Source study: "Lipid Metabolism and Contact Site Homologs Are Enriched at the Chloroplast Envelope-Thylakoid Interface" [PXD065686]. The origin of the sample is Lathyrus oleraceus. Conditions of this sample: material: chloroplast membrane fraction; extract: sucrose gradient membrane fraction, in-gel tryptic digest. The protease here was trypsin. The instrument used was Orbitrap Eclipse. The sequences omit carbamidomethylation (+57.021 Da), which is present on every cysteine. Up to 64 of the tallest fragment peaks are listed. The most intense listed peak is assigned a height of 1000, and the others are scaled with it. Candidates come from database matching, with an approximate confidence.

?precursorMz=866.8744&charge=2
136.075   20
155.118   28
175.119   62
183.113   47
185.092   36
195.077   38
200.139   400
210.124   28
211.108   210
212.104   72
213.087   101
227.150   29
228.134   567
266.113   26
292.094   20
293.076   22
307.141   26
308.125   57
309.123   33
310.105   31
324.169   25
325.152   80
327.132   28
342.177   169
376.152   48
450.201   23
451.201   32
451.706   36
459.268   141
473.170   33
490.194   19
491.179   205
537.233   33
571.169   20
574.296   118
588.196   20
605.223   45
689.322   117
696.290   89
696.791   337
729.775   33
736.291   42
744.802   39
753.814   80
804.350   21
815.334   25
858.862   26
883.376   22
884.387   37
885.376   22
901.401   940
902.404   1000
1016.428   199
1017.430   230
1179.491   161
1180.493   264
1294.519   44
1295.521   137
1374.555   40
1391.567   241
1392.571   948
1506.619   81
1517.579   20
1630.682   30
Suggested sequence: NLNPDYDPDDDNAVR - very strong, 99%
PTMs: none
Molecular formula: C71H105N21O30
Bonds covered: 11 of 14
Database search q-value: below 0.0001
Source protein: Uncharacterized protein (KIW84_015098, A0A9D5H0A1)
Protein positions: 82-96
Taxon: Pisum sativum
Neutral mass: 1731.734 Da
Stretches of unproven order: N1-L2, N12-V14
Peak identities:
175.119 → y1+
459.268 → y4+
574.296 → y5+
689.322 → y6+
804.350 → y7+
901.401 → y8+
451.201 → y8++
1016.428 → y9+
1179.491 → y10+
1294.519 → y11+
1391.567 → y12+
696.290 → y12++
228.134 → b2+
342.177 → b3+
1374.555 → y12-NH3+
744.802 → y13-NH3++
210.124 → b2-H2O+
211.108 → b2-NH3+
324.169 → b3-H2O+
325.152 → b3-NH3+
537.233 → b5-NH3+
200.139 → a2+
185.092 → int(PD-CO)
212.104 → int(NP)
213.087 → int(PD)
327.132 → int(NPD)
376.152 → int(PDY)
490.194 → int(NPDY)
491.179 → int(PDYD)
136.075 → Imm-Y
451.706 → y8++ 13C
902.404 → y8+ 13C
1017.430 → y9+ 13C